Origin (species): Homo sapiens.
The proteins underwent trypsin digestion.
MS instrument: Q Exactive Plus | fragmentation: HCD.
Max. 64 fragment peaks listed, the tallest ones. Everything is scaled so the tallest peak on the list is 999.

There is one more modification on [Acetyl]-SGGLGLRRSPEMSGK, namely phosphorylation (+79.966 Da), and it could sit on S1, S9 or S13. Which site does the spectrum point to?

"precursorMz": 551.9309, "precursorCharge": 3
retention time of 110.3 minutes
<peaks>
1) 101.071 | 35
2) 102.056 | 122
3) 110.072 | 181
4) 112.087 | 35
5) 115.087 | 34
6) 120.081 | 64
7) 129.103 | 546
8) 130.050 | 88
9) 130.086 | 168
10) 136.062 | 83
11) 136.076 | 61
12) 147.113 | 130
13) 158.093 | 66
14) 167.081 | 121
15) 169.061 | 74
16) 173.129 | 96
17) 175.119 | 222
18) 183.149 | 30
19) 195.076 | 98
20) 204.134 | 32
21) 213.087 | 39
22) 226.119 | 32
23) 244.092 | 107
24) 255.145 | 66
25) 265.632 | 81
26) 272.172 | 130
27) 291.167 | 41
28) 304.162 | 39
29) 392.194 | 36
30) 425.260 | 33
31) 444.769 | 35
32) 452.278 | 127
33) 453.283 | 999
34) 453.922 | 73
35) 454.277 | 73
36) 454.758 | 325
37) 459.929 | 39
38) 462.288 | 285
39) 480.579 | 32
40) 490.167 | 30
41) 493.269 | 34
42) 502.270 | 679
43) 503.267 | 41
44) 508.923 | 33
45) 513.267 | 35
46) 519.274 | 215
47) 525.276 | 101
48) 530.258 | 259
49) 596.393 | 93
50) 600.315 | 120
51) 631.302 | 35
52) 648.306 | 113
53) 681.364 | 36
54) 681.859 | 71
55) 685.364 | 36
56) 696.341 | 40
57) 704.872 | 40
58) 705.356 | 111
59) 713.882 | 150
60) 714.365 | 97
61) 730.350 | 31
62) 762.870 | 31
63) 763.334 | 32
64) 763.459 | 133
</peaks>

A fit to y3 at 291.167 and y6 at 648.306 is obtained with S9 and not with S13. Agreement with b1 at 130.050, b3 at 244.092 and y14++ at 762.870 is found for S9 but not for S1. Localized to S9: [Acetyl]-SGGLGLRRS[Phospho]PEMSGK.

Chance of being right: 99%
Fragment annotation:
147.113,y1
204.134,y2
291.167,y3
648.306,y6
762.870,y14++
130.050,b1
244.092,b3
129.103,y1-H2O
130.086,y1-NH3
600.315,y11-H3PO4++
713.882,y14-H3PO4++
169.061,b2-H2O
454.758,b9-H3PO4++
705.356,b14-H3PO4++
102.056,a1
519.274,parent-H3PO4+++
112.087,imm(R-NH3)